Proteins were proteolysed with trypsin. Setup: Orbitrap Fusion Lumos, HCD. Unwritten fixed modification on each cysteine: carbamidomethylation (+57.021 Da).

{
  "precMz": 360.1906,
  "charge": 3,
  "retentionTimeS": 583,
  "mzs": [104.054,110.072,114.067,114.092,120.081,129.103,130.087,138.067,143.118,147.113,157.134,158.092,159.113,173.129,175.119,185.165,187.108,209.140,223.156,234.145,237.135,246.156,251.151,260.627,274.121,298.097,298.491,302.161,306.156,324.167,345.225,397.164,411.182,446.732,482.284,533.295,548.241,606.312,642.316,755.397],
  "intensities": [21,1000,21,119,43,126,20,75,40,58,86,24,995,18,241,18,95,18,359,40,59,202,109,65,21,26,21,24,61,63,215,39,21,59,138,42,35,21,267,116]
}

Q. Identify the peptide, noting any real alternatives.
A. SVHICHVAR (99%)

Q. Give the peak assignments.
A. {"175.119": "y1", "246.156": "y2", "345.225": "y3", "482.284": "y4", "642.316": "y5", "755.397": "y6", "446.732": "y7 2+", "187.108": "b2", "324.167": "b3", "158.092": "y1-NH3", "306.156": "b3-H2O", "159.113": "a2", "209.140": "int VH-CO", "223.156": "int HI-CO", "237.135": "int VH", "251.151": "int HI", "274.121": "int IC", "298.097": "int CH", "397.164": "int CHV", "411.182": "int HIC", "548.241": "int HICH", "110.072": "Imm-H"}

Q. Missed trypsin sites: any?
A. No, none.

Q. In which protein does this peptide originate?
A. Multifunctional protein CAD (CAD, P27708), residues 1609 to 1617.

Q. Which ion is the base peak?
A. That peak, m/z 110.072, is Imm-H: the immonium ion of histidine.

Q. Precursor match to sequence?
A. The theoretical value, m/z 360.1907, yields a relative error of -0.2 ppm.